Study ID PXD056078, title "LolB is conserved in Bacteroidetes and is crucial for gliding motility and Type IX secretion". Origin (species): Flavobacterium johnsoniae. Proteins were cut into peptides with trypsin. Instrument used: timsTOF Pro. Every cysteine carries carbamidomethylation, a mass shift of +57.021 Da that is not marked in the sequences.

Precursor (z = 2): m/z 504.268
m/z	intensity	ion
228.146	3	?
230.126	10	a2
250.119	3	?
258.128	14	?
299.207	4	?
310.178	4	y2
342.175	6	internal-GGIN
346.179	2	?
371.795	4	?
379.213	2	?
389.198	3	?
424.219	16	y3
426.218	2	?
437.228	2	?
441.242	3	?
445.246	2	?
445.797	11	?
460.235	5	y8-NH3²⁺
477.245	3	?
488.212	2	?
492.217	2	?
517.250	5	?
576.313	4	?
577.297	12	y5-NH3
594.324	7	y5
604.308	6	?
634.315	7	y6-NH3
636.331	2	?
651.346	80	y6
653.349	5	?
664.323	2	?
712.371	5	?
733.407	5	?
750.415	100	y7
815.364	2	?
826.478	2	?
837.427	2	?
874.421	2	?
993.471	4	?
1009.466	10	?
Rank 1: AWVGGINYK - 99%
Formula: C48H70N12O12
Monoisotopic mass: 1006.5236 Da
Intensity explained: 68%
Bond coverage: 5 of 8
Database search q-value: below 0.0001
Measured neutral mass: 1006.521 Da
Residues the ladder does not order: A1-W2, G5-I6, Y8-K9